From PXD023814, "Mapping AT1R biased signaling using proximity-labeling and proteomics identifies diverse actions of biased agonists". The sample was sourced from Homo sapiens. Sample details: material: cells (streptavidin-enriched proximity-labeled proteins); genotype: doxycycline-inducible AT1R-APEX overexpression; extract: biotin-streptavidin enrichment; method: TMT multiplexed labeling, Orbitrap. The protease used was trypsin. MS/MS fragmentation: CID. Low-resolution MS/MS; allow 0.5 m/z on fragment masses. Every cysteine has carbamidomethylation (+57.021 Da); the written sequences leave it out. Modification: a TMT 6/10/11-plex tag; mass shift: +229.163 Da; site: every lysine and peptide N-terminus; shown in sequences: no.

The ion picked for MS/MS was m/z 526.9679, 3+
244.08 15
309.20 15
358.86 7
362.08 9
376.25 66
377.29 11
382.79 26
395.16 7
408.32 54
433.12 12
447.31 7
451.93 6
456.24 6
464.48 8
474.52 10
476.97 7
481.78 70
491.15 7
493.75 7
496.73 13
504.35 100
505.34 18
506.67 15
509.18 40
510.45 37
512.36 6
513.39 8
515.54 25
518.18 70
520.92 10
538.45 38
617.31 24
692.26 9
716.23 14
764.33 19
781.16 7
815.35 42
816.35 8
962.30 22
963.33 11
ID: DDQQVFIQK
Estimated probability: 0.99
Error: -0.0 ppm
Cleavages seen: 6 of 8
Neutral mass: 1577.882 Da
Order not fixed by the main ion series: D1-Q3
Annotated peaks: 309.20 [y3 2+] | 358.86 [b4 2+] | 376.25 [y1] | 377.29 [y1 13C] | 382.79 [y4 2+] | 408.32 [b5 2+] | 481.78 [b6 2+] | 496.73 [y6 2+] | 504.35 [y2] | 505.34 [y2 13C] | 520.92 [p-H2O 3+] | 538.45 [b7 2+] | 617.31 [y3] | 716.23 [b4] | 764.33 [y4] | 815.35 [b5] | 816.35 [b5 13C] | 962.30 [b6] | 963.33 [b6 13C]